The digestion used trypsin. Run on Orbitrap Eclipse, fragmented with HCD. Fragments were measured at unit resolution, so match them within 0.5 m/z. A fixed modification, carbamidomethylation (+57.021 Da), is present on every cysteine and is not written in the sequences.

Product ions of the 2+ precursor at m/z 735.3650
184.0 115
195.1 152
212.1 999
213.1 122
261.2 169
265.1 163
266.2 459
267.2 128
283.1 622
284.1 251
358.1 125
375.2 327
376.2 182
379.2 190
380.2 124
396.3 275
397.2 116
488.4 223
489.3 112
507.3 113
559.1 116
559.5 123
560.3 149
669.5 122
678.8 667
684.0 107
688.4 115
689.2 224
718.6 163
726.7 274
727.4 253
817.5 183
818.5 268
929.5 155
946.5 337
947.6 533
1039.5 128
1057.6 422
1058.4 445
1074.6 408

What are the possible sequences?
NPALQEEEALNNK [confident, 99%]

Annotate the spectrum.
* 184.0 = a2
* 195.1 = b2-NH3
* 212.1 = b2
* 261.2 = y2
* 265.1 = b3-H2O
* 266.2 = b3-NH3
* 283.1 = b3
* 375.2 = y3
* 379.2 = b4-NH3
* 396.3 = b4
* 488.4 = y4
* 507.3 = b5-NH3
* 559.5 = y5
* 678.8 = y12(2+)
* 688.4 = y6
* 726.7 = precursor-H2O(2+)
* 817.5 = y7
* 929.5 = y8-NH3
* 946.5 = y8
* 1074.6 = y9

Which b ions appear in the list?
b2, b3 and b4.

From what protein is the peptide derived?
CST complex subunit STN1 (Stn1, Q8K2X3), residues 194 to 206.